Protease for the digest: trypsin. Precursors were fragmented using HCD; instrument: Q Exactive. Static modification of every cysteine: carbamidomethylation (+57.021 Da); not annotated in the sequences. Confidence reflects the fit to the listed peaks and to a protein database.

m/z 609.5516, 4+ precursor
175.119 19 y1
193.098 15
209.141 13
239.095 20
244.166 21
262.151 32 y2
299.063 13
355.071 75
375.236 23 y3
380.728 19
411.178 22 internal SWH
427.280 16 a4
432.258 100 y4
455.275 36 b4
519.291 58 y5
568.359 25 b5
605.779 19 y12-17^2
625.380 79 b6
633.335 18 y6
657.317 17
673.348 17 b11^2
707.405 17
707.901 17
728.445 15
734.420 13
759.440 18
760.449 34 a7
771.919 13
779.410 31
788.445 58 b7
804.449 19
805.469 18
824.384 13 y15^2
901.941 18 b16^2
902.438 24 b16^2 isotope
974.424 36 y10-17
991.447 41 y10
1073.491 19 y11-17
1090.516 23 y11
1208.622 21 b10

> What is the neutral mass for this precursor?
2434.177 Da, the result of (m/z minus 1.00728) times 4.

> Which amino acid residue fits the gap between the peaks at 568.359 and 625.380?
The interval measures 57.021 and matches glycine (G), residue mass 57.021.

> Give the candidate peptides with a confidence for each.
QRGLLGYFSWHVGADDNSGLSR, probability 98%

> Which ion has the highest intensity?
The identity of the m/z 432.258 peak is y4: the last 4 residues (GLSR), charge 1+.

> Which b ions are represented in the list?
b4, b5, b6, b7, b10, b11 and b16.